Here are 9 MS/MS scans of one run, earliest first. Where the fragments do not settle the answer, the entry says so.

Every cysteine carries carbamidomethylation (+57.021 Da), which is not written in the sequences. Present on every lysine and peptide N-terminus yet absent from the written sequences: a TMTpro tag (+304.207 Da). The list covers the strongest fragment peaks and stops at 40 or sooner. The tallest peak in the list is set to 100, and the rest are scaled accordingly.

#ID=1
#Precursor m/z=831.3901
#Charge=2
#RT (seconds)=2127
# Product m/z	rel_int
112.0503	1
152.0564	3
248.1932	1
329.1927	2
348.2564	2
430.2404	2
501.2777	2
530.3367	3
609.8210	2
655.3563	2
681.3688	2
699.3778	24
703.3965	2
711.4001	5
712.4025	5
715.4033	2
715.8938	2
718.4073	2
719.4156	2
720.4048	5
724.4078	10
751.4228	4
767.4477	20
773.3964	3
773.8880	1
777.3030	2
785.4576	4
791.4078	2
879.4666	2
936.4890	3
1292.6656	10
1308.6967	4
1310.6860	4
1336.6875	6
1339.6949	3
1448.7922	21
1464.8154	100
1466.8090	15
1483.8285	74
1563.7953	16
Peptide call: S(ph)RGPT(ph)PTATGPR, 65%; alternatively S(ph)RGPTPT(ph)ATGPR, 25%
Fragment assignments under the best match: y3 329.1927; y4 430.2404; y5 501.2777; b2-H3PO4 530.3367; y7-H2O 681.3688; y7 699.3778; y9-H3PO4 879.4666; y10-H3PO4 936.4890

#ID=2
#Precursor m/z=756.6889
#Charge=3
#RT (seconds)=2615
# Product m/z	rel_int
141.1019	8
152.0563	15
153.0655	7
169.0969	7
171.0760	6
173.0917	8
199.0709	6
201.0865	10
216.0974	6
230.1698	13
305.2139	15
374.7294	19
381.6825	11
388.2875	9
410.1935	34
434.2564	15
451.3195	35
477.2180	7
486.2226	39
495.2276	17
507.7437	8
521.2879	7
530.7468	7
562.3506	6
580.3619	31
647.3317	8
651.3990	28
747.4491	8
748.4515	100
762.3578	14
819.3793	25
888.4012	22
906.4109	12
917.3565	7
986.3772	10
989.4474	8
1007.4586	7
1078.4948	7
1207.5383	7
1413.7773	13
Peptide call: ESGS(ph)DGSTAESQPAEK, 95%
Modified residues: phosphorylation on S4; Precursor mass error: -0.1 ppm
Fragment assignments: int. PA-CO 141.1019; int. PA 169.0969; int. TA 173.0917; int. AE 201.0865; int. SQ 216.0974; tag ion 305.2139; y4(2+) 374.7294; b1 434.2564; y1 451.3195; b2 521.2879; y2-H2O 562.3506; y2 580.3619; b4-H3PO4 647.3317; y3 651.3990; y4 748.4515; b5-H3PO4 762.3578; b6-H3PO4 819.3793; b7-H3PO4 906.4109; b6 917.3565; b7-H2O 986.3772; b8-H3PO4 1007.4586; b9-H3PO4 1078.4948; b10-H3PO4 1207.5383

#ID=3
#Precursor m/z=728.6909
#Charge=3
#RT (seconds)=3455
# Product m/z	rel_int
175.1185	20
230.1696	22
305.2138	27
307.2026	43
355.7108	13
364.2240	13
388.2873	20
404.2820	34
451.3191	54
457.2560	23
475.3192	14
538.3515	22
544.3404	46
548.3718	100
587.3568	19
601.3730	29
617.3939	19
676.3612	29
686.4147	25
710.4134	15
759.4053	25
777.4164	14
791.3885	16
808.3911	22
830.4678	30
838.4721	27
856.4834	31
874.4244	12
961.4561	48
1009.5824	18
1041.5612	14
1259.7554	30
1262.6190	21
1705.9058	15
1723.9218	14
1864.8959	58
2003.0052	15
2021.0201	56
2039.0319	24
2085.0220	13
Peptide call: VAS(ph)PSQGQVGSSS(ph)PK, 85%; alternatively VAS(ph)PSQGQVGS(ph)SSPK, 10%
Modified residues: phosphorylation on S3 and phosphorylation on S13; Precursor mass error: -0.6 ppm
Fragment assignments under the best match: tag ion 305.2138; b1 404.2820; y1 451.3191; b2 475.3192; b3-H3PO4 544.3404; y2 548.3718; y3-H3PO4 617.3939; b5-H2O 808.3911; b6-H3PO4 856.4834; b8-H3PO4 1041.5612

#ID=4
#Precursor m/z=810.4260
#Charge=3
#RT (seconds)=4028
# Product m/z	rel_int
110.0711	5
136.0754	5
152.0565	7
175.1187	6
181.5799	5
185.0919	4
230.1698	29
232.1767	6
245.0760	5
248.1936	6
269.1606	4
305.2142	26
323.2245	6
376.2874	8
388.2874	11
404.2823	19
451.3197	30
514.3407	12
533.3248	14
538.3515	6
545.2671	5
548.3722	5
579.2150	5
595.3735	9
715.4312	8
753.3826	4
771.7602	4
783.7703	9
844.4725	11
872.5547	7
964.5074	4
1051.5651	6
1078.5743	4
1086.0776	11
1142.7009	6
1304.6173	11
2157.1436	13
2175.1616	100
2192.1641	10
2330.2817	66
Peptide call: VELS(ph)ESEEDKGSK, 85%; alternatively VELSES(ph)EEDKGSK, 10%
Modified residues: phosphorylation on S4; Precursor mass error: +0.2 ppm
Fragment assignments under the best match: tag ion 305.2142; a1 376.2874; b1 404.2823; y1 451.3197; y4(2+) 514.3407; b2 533.3248; y2 538.3515; y3 595.3735; b4-H3PO4 715.4312; b5-H3PO4 844.4725; y12-H3PO4(2+) 964.5074; y5 1142.7009; b9-H3PO4 1304.6173

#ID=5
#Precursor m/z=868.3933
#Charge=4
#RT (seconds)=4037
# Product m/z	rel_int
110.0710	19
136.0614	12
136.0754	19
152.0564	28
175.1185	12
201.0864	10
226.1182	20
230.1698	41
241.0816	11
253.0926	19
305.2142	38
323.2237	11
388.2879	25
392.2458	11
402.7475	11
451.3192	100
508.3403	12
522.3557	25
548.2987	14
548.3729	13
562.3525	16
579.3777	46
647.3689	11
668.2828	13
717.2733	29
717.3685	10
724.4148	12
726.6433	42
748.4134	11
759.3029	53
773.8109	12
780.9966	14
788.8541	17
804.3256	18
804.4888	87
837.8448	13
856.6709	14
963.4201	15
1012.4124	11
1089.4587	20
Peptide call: SRS(ph)EDEDDDLQYADHDYEVPQQK, 85%
Modified residues: phosphorylation on S3; Precursor mass error: -0.1 ppm
Fragment assignments: H immonium 110.0710; Y immonium 136.0754; int. PQ 226.1182; int. DH 253.0926; tag ion 305.2142; b1 392.2458; y4(2+) 402.7475; y1 451.3192; y2-NH3 562.3525; y2 579.3777; b9-H3PO4(2+) 668.2828; b9(2+) 717.2733; b16(3+) 759.3029; b10(2+) 773.8109; b11-H3PO4(2+) 788.8541; y4 804.4888; b11(2+) 837.8448; b18(3+) 856.6709; b14-H3PO4(2+) 963.4201; b14(2+) 1012.4124; b16-H3PO4(2+) 1089.4587

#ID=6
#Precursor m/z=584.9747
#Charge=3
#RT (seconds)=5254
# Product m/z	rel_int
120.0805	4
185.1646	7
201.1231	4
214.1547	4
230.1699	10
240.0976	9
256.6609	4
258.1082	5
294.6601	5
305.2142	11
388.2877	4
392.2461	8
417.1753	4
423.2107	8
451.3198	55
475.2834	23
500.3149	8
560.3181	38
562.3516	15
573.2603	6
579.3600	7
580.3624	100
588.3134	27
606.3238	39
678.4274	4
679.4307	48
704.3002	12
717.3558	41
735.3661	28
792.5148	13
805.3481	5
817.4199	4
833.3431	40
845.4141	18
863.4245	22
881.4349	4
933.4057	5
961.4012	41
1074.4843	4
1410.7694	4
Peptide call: ST(ph)MEQLVEK, 98%
Modified residues: phosphorylation on T2; Precursor mass error: -0.2 ppm
Fragment assignments: int. EQ-H2O 240.0976; int. EQ 258.1082; tag ion 305.2142; b1 392.2461; y1 451.3198; b2-H3PO4 475.2834; y2-H2O 562.3516; b2 573.2603; y2 580.3624; b3-H3PO4 606.3238; y3 679.4307; b3 704.3002; b4-H3PO4 735.3661; y4 792.5148; a4 805.3481; b4 833.3431; b5-H3PO4 863.4245; a5 933.4057; b5 961.4012; b6 1074.4843

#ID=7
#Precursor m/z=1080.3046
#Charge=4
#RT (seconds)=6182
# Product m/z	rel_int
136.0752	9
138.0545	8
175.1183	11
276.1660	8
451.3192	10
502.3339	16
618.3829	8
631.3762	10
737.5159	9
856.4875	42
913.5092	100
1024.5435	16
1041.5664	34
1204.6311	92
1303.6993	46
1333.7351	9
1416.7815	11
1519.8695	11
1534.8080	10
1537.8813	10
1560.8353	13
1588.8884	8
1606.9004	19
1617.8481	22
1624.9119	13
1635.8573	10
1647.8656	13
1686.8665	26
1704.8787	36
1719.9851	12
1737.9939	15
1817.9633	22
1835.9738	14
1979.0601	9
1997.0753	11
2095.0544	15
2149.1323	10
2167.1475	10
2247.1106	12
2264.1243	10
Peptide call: KSS(ph)LTQSNTSLGSDSTLSSTSGSLVYQGPGAELLTR, 50%; alternatively KS(ph)SLTQSNTSLGSDSTLSSTSGSLVYQGPGAELLTR, 35%; alternatively KSSLT(ph)QSNTSLGSDSTLSSTSGSLVYQGPGAELLTR, 15%
Fragment assignments under the best match: Y immonium 136.0752; y1 175.1183; y2 276.1660; y4 502.3339; b6-H3PO4(2+) 618.3829; y5 631.3762; b1 737.5159; y8 856.4875; y9 913.5092; y10-NH3 1024.5435; y10 1041.5664; y11 1204.6311; y12 1303.6993; b6 1333.7351; y13 1416.7815; b8 1534.8080; b9-H3PO4 1537.8813; y15 1560.8353; b9-H2O 1617.8481; b10-H3PO4 1624.9119; b9 1635.8573; y16 1647.8656; b10-H2O 1704.8787; b11-H3PO4 1737.9939; b11-H2O 1817.9633; b11 1835.9738; b14-H3PO4 1997.0753; b14 2095.0544

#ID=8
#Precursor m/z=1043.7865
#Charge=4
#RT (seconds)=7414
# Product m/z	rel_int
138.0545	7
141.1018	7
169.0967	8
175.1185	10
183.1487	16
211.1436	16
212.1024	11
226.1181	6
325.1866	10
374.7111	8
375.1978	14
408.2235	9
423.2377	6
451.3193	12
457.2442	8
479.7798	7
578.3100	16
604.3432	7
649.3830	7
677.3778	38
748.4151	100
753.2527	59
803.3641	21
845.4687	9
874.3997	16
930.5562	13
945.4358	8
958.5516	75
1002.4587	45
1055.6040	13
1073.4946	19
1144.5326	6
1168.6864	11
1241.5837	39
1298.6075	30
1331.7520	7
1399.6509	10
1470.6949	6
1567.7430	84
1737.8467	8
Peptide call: EGSVAPLPLYTS(ph)PSLPNITLGLPATGPAAGAAGQQDAER, 70%; alternatively EGSVAPLPLYTSPS(ph)LPNITLGLPATGPAAGAAGQQDAER, 15%; alternatively EGSVAPLPLYT(ph)SPSLPNITLGLPATGPAAGAAGQQDAER, 5%; alternatively EGSVAPLPLYTSPSLPNIT(ph)LGLPATGPAAGAAGQQDAER, 5%
Fragment assignments under the best match: int. AP-CO 141.1018; int. AP 169.0967; y1 175.1185; int. PL-CO 183.1487; int. PL 211.1436; int. PN 212.1024; int. GPA 226.1181; int. LPN 325.1866; y3 375.1978; b3 578.3100; a4 649.3830; b4 677.3778; b5 748.4151; y7 803.3641; b6 845.4687; y8 874.3997; a7 930.5562; y9 945.4358; b7 958.5516; y10 1002.4587; b8 1055.6040; y11 1073.4946; y12 1144.5326; b9 1168.6864; y13 1241.5837; y14 1298.6075; b10 1331.7520; y15 1399.6509; y16 1470.6949; y17 1567.7430; y19 1737.8467

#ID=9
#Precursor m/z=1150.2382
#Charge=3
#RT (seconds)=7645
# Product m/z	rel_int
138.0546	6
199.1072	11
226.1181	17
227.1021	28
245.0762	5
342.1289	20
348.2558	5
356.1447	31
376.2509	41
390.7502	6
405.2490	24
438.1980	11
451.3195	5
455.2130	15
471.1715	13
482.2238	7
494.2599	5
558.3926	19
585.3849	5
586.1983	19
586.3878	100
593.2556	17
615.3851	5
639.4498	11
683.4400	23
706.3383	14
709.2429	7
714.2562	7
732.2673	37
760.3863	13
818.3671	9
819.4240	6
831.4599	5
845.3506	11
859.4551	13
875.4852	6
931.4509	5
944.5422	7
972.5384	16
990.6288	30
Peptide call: APLPPPLPEEVIPQPDSS(ph)LEILPEDEDGA, 30%; alternatively APLPPPLPEEVIPQPDS(ph)SLEILPEDEDGA, 30%
Fragment assignments under the best match: int. PE-CO 199.1072; int. PQ 226.1181; int. PE 227.1021; int. ED 245.0762; int. PED 342.1289; a1 348.2558; int. PEE 356.1447; b1 376.2509; int. PLPP 405.2490; int. PQPD 438.1980; int. PEEV 455.2130; int. PEDE 471.1715; a3 558.3926; int. PEDED 586.1983; b3 586.3878; int. PLPPPL 615.3851; b4 683.4400; int. PDSS(ph)LE 709.2429; y7-H2O 714.2562; y7 732.2673; y8 845.3506; b7 990.6288

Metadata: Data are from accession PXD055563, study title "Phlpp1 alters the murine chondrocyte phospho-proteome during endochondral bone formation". Source species: Mus musculus. Sample details: material: chondrocytes; extract: phosphopeptide enriched (Fe-NTA); fraction: 04. Cleavage enzyme: trypsin. Which instrument? Orbitrap Fusion Lumos.